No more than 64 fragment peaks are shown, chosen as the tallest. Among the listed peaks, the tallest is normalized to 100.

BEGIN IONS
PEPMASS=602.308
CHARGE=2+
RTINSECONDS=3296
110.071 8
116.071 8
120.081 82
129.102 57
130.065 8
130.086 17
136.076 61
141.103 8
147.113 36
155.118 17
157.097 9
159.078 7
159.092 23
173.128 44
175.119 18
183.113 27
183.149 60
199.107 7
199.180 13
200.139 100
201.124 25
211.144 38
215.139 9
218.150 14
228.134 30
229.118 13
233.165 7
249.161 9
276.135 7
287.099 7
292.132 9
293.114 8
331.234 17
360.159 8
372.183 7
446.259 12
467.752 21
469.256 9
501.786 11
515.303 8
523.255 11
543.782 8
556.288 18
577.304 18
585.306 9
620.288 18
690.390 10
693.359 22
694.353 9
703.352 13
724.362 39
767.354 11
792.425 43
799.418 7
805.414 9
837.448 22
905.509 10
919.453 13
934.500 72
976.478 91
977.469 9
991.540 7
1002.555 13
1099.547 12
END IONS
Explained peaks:
mz,ion
147.113,y1
218.150,y2
331.234,y3
446.259,y4
577.304,y5
690.390,y6
805.414,y7
919.453,y8
976.478,y9
228.134,b2
129.102,y1-H2O
130.086,y1-NH3
201.124,y2-NH3
200.139,a2
287.099,GND internal
360.159,DLM internal
ID: NLGNDLMDLAK - 99%
Modified residues: none
Formula: C50H86N14O18S
Theoretical neutral mass: 1202.5965 Da
Share of listed intensity explained: 34%
Precursor neutral mass: 1202.601 Da
Stretches of unproven order: N1-L2

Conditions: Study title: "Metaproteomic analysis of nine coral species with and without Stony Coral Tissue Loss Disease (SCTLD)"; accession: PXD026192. Conditions of this sample: organism: Colpophyllia natans; material: coral nubbin (tissue with skeleton). enzyme=trypsin. Data acquired on Orbitrap Fusion Lumos.